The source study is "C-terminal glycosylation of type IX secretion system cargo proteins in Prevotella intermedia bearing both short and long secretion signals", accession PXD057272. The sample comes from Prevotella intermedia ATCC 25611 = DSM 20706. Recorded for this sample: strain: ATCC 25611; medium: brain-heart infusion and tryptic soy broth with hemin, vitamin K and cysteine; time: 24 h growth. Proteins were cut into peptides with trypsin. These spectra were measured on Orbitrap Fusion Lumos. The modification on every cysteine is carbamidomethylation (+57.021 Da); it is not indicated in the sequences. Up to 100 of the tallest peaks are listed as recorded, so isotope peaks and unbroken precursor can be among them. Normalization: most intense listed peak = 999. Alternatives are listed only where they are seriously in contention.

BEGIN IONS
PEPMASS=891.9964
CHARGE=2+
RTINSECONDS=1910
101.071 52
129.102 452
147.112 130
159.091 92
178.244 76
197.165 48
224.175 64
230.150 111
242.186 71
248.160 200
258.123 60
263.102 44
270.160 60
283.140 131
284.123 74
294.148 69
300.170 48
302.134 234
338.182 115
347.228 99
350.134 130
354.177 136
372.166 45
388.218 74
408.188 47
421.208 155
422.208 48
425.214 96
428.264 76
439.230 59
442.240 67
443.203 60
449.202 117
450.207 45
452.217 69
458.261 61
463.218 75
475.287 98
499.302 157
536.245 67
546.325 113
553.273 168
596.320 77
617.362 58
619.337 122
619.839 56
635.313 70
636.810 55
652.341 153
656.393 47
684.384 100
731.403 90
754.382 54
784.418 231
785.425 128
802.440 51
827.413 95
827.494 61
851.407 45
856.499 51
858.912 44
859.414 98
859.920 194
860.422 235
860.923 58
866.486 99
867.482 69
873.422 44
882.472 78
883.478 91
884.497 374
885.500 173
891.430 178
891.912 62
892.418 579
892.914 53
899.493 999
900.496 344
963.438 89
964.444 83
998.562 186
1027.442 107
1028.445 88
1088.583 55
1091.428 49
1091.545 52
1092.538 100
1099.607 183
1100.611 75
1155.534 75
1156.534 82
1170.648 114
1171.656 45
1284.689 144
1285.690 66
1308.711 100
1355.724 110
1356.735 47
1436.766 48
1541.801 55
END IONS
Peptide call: KLWANATVPANAAQVTK
P(correct): 99%
Also possible: n/a
Modified residues: none | Theoretical neutral mass: 1781.9788 Da | Mass error: -0.3 ppm | Bond coverage: 15 of 16 | Measured neutral mass: 1781.978 Da | Order not fixed by the main ion series: K1-L2
Peak annotations: 147.112 y1, 248.160 y2, 347.228 y3, 475.287 y4, 546.325 y5, 617.362 y6, 731.403 y7, 802.440 y8, 899.493 y9, 998.562 y10, 1099.607 y11, 1170.648 y12, 1284.689 y13, 1355.724 y14, 1541.801 y15, 242.186 b2, 428.264 b3, 499.302 b4, 684.384 b6, 884.497 b8, 619.337 b12^2, 1308.711 b13, 1436.766 b14, 129.102 y1-H2O, 230.150 y2-H2O, 458.261 y4-NH3, 882.472 y9-NH3, 224.175 b2-H2O, 596.320 b5-NH3, 866.486 b8-H2O, 856.499 a8, 883.478 precursor-NH3^2, 258.123 internal WA, 283.140 internal PAN, 300.170 internal LW, 354.177 internal PANA, 372.166 internal WAN, 425.214 internal PANAA, 443.203 internal WANA, 553.273 internal PANAAQ, 101.071 immonium Q, 159.091 immonium W, 619.839 b12^2 M+1, 867.482 b8-H2O M+1, 885.500 b8 M+1, 900.496 y9 M+1, 1100.611 y11 M+1, 1171.656 y12 M+1, 1285.690 y13 M+1, 1356.735 y14 M+1